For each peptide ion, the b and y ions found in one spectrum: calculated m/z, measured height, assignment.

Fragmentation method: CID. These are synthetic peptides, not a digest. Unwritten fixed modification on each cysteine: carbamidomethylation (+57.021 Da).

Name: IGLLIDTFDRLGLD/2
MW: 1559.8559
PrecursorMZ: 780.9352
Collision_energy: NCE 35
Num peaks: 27
284.1969 15 b3
304.1503 1 y3
397.2809 23 b4
417.2344 6 y4
418.2191 1 y7²⁺
510.3650 19 b5
573.3355 11 y5
582.7984 3 y10²⁺
625.3920 13 b6
629.3637 5 b11²⁺
639.3405 6 y11²⁺
657.8745 16 b12²⁺
688.3624 56 y6
695.8824 9 y12²⁺
714.4165 43 b13²⁺
724.3932 10 y13²⁺
726.4396 12 b7
835.4308 32 y7
873.5081 14 b8
936.4785 30 y8
988.5350 5 b9
1051.5055 100 y9
1144.6361 23 b10
1164.5895 45 y10
1257.7201 6 b11
1277.6736 8 y11
1314.7416 4 b12

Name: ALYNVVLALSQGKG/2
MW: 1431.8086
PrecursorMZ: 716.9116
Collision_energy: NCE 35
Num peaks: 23
261.1557 8 y3
348.1918 5 b3
389.2143 19 y4
462.2347 4 b4
476.2463 75 y5
486.2979 2 y10²⁺
543.3193 2 y11²⁺
561.3031 31 b5
589.3304 34 y6
624.8510 11 y12²⁺
660.3675 91 y7
679.3956 29 b13²⁺
681.3930 8 y13²⁺
773.4556 77 b7
844.4927 56 b8
872.5200 60 y9
957.5768 100 b9
971.5884 6 y10
1044.6088 21 b10
1085.6313 8 y11
1172.6674 9 b11
1229.6888 9 b12
1248.6947 6 y12

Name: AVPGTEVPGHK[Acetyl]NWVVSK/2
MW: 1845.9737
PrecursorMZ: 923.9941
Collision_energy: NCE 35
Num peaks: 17
333.2133 1 y3
555.2773 2 b6
597.3250 2 y10²⁺
654.3457 5 b7
732.4039 2 y6
757.8912 3 b14²⁺
807.4254 1 b15²⁺
838.9414 100 y15²⁺
850.9414 2 b16²⁺
888.4756 3 y16²⁺
902.5094 4 y7
945.4789 1 b10
1115.5844 1 b11
1193.6426 28 y10
1292.7109 2 y11
1421.7535 1 y12
1514.7750 1 b14

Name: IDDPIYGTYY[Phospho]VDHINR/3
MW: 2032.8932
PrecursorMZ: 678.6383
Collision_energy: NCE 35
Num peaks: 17
229.1183 7 b2
344.1452 13 b3
441.1980 2 b4
498.7186 2 y7²⁺
539.3049 2 y4
554.2820 6 b5
580.2502 2 y8²⁺
630.7740 2 y9²⁺
654.3318 3 y5
659.2848 45 y10²⁺
717.3454 9 b6
740.8165 19 y11²⁺
774.3668 1 b7
797.3585 15 y12²⁺
845.8849 100 y13²⁺
903.3984 83 y14²⁺
960.9118 36 y15²⁺

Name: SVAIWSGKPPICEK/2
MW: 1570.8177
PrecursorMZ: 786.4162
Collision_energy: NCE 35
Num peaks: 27
258.1448 10 b3
371.2289 8 b4
436.1860 8 y3
508.2657 2 y9²⁺
512.2847 4 b10²⁺
557.3082 9 b5
601.3054 24 y10²⁺
644.3402 7 b6
646.3229 5 y5
648.8421 2 b12²⁺
657.8474 20 y11²⁺
693.3659 33 y12²⁺
701.3617 5 b7
713.3634 2 b13²⁺
742.9001 2 y13²⁺
743.3756 100 y6
829.4567 9 b8
871.4706 8 y7
926.5094 3 b9
928.4921 31 y8
1015.5241 46 y9
1136.6462 7 b11
1201.6034 43 y10
1296.6769 3 b12
1314.6875 3 y11
1385.7246 2 y12
1425.7195 3 b13

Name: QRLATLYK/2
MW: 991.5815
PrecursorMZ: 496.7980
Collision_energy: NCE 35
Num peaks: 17
147.1128 11 y1
235.1477 3 b4²⁺
285.1670 3 b2
310.1761 39 y2
342.2136 2 b6²⁺
398.2510 2 b3
423.2602 8 y3
423.7452 4 b7²⁺
432.7687 15 y7²⁺
469.2881 13 b4
524.3079 7 y4
570.3358 12 b5
595.3450 5 y5
683.4199 88 b6
708.4291 10 y6
846.4832 100 b7
864.5302 15 y7

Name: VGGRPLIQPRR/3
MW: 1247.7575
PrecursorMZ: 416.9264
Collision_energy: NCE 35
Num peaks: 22
157.0972 4 b2
175.1190 23 y1
214.6400 7 y3²⁺
278.6693 3 y4²⁺
290.6819 3 b6²⁺
331.2201 3 y2
335.2114 4 y5²⁺
347.2239 6 b7²⁺
370.2197 11 b4
391.7534 23 y6²⁺
411.2532 100 b8²⁺
428.2728 30 y3
440.2798 42 y7²⁺
459.7796 4 b9²⁺
518.3303 7 y8²⁺
537.8302 46 b10²⁺
546.8411 30 y9²⁺
556.3314 6 y4
575.3518 41 y10²⁺
580.3566 14 b6
693.4406 15 b7
821.4992 6 b8

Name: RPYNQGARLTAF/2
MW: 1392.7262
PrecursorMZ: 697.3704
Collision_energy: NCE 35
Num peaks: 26
237.1234 7 y2
254.1611 6 b2
339.7003 3 y6²⁺
358.6774 3 b6²⁺
394.1959 4 b7²⁺
417.2245 6 b3
451.2551 2 y4
472.2465 42 b8²⁺
489.2618 2 y9²⁺
528.7885 8 b9²⁺
531.2674 11 b4
570.7935 20 y10²⁺
579.3123 20 b10²⁺
607.3562 5 y5
614.8309 100 b11²⁺
619.3198 8 y11²⁺
659.3260 23 b5
678.3933 5 y6
716.3475 7 b6
735.4148 12 y7
787.3846 18 b7
863.4734 8 y8
943.4857 2 b8
977.5163 14 y9
1140.5796 19 y10
1237.6324 44 y11

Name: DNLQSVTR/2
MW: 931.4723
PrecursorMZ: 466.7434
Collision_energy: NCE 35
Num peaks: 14
175.1190 18 y1
230.0771 76 b2
276.1666 51 y2
343.1612 53 b3
352.2085 19 y6²⁺
375.2350 22 y3
409.2299 7 y7²⁺
462.2671 70 y4
471.2198 2 b4
558.2518 7 b5
590.3256 100 y5
657.3203 6 b6
703.4097 51 y6
758.3679 5 b7

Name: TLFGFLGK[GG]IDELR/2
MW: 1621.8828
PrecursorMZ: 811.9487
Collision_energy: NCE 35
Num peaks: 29
288.2030 10 y2
362.2074 2 b3
417.2456 11 y3
419.2289 1 b4
444.2509 2 y6²⁺
529.3036 6 y8²⁺
532.2725 33 y4
546.3160 2 b9²⁺
566.2973 10 b5
602.8379 8 y9²⁺
603.8295 6 b10²⁺
631.3486 16 y10²⁺
645.3566 35 y5
668.3508 4 b11²⁺
679.3813 10 b6
704.8828 100 y11²⁺
736.4028 5 b7
761.4248 3 y12²⁺
887.4945 15 y6
944.5160 90 y7
978.5407 13 b8
1057.6000 41 y8
1091.6248 13 b9
1204.6685 8 y9
1206.6517 8 b10
1261.6899 16 y10
1335.6943 6 b11
1408.7583 8 y11
1448.7784 7 b12